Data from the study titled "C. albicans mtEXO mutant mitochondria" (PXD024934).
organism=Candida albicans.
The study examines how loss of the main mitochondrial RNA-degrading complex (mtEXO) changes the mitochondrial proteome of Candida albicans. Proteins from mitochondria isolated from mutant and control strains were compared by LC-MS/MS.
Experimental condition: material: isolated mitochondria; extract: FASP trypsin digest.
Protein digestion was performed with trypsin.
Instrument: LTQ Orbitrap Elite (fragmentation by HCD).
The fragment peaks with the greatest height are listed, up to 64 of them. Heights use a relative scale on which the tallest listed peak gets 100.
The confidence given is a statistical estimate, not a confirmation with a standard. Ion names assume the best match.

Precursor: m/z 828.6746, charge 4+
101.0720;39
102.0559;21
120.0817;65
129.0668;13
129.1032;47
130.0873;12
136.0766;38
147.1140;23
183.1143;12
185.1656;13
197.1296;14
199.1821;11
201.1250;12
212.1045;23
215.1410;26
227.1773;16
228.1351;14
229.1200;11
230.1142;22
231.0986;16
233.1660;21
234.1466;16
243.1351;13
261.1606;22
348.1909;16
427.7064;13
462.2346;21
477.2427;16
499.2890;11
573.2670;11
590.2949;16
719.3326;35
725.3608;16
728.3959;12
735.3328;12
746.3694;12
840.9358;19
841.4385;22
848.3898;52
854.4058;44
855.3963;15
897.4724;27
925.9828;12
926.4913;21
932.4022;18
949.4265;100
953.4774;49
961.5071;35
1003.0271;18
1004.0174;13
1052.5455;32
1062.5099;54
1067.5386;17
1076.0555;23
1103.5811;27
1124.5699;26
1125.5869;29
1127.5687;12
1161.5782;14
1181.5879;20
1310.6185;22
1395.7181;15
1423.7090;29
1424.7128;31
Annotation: 147.1140: y_1 | 234.1466: y_2 | 348.1909: y_3 | 462.2346: y_4 | 590.2949: y_5 | 719.3326: y_6 | 848.3898: y_7 | 949.4265: y_8 | 1062.5099: y_9 | 1161.5782: y_10 | 725.3608: b_6 | 854.4058: b_7 | 427.7064: b_7²⁺ | 953.4774: b_8 | 477.2427: b_8²⁺ | 1052.5455: b_9 | 1181.5879: b_10 | 1310.6185: b_11 | 1423.7090: b_12 | 840.9358: b_14²⁺ | 897.4724: b_15²⁺ | 925.9828: b_16²⁺ | 961.5071: b_17²⁺ | 1076.0555: b_19²⁺ | 1125.5869: b_20²⁺ | 129.1032: y_1-H2O | 130.0873: y_1-NH3 | 573.2670: y_5-NH3 | 932.4022: y_8-NH3 | 1003.0271: b_18-H2O²⁺ | 1067.5386: b_19-NH3²⁺ | 1395.7181: a_12 | 129.0668: int(GA) | 197.1296: int(IT-H2O) | 201.1250: int(EV-CO) | 212.1045: int(PN) | 215.1410: int(IT) | 228.1351: int(NL) | 229.1200: int(EV) | 230.1142: int(TQ) | 231.0986: int(TE) | 243.1351: int(LE) | 101.0720: imm. Q | 102.0559: imm. E | 841.4385: b_14²⁺ M+1 | 926.4913: b_16²⁺ M+1 | 1424.7128: b_12 M+1
Candidate peptides:
#1 DRPNLEEVVEELKELGATQVITEEQNNSK (0.99)
Modified residues: none
Molecular formula: C139H231N39O54
Mass error: +5.0 ppm
Share of listed intensity explained: 78%
Bond coverage: 21 of 28
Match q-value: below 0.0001
Protein: enoyl-[acyl-carrier-protein] reductase (ETR1, A0A1D8PIW1)
Precursor neutral mass: 3310.669 Da
Stretches of unproven order: D1-E6, K13-E14, T18-Q19